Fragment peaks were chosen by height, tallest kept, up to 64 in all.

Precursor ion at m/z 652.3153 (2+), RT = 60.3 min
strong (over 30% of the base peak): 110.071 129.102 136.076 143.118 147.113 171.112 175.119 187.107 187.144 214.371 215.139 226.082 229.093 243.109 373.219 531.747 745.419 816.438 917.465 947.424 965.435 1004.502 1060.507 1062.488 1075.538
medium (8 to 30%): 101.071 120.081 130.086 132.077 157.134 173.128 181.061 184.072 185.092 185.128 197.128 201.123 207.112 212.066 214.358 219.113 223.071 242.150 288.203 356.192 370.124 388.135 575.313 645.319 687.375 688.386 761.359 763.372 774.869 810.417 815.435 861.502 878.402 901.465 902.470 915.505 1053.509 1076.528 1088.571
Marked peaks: 175.119: y1+; 212.066: b2-NH3+; 229.093: b2+; 288.203: y2+; 373.219: y7++; 575.313: y5+; 745.419: y7+; 917.465: y9+; 1004.502: y10+; 1075.538: y11+
Putative IDs:
* NNASGDGIEASLR	0.99
Modifications: none; Elemental formula: C51H86N18O22; Explained intensity: 19%; Bonds covered: 7 of 12; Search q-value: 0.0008
Probable second peptide in the scan: NQLGEDC(+57.02)IPTR, 2+, precursor 651.81. Ions: 243.109: b2+; 356.192: b3+; 761.359: y6+; 947.424: y8+; 1060.507: y9+

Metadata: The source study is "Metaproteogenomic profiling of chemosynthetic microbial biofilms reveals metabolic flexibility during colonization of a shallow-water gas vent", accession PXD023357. Conditions of this sample: organism: microbial mat metagenome (Epsilon- and Gammaproteobacteria); material: filamentous microbial biofilm; setting: shallow-water marine gas vent, about 3 m depth; extract: total protein, Laemmli buffer and urea, in-gel trypsin digest; method: label-free nanoLC-MS/MS, C18, Q Exactive HF, data-dependent acquisition. Protease used: trypsin.